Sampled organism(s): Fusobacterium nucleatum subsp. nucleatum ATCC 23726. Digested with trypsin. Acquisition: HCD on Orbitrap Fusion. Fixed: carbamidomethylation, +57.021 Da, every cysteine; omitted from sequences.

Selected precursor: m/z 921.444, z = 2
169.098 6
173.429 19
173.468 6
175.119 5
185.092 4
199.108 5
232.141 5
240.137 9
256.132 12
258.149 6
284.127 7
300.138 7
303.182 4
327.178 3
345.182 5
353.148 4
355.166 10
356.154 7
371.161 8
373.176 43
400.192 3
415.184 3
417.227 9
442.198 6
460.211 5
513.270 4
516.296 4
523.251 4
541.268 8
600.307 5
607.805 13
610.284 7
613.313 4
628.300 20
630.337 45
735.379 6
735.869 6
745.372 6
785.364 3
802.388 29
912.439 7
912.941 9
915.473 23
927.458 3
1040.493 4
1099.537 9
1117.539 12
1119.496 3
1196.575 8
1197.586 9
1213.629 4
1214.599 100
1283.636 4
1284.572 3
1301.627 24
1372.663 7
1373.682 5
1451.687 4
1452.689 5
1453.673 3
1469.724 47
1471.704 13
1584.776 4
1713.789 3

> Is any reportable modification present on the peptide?
Yes, the peptide is modified: oxidation on W8.

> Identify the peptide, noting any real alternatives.
#1 KEDPASPW(+15.99)LGDNVNAGR (confidence 0.90)

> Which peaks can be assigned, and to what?
y1+ = 175.119 | y2+ = 232.141 | y3+ = 303.182 | y4+ = 417.227 | y5+ = 516.296 | y6+ = 630.337 | y7+ = 745.372 | y8+ = 802.388 | y9+ = 915.473 | y10+ = 1117.539 | y11+ = 1214.599 | y11++ = 607.805 | y12+ = 1301.627 | y13+ = 1372.663 | y14+ = 1469.724 | y14++ = 735.379 | y15+ = 1584.776 | y16+ = 1713.789 | b2+ = 258.149 | b3+ = 373.176 | b5+ = 541.268 | b6+ = 628.300 | b9+ = 1040.493 | y4-NH3+ = 400.192 | y6-NH3+ = 613.313 | y8-NH3+ = 785.364 | y10-H2O+ = 1099.537 | y11-H2O+ = 1196.575 | y11-NH3+ = 1197.586 | y12-H2O+ = 1283.636 | y12-NH3+ = 1284.572 | y14-H2O+ = 1451.687 | y14-NH3+ = 1452.689 | b2-H2O+ = 240.137 | b3-H2O+ = 355.166 | b3-NH3+ = 356.154 | b5-H2O+ = 523.251 | b6-H2O+ = 610.284 | a3+ = 345.182 | a5+ = 513.270 | a6+ = 600.307 | precursor-H2O++ = 912.439 | precursor-NH3++ = 912.941 | PA internal = 169.098 | PAS internal = 256.132 | DPA internal = 284.127 | PW(+15.99) internal = 300.138 | DPAS internal = 371.161

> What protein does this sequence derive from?
Major outer membrane protein (HMPREF0397_1003, D5RCR8), residues 77 to 93.

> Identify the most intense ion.
m/z 1214.599 is y11+: the last 11 residues (PWLGDNVNAGR), charge 1+.

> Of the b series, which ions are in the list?
b2, b3, b5, b6 and b9.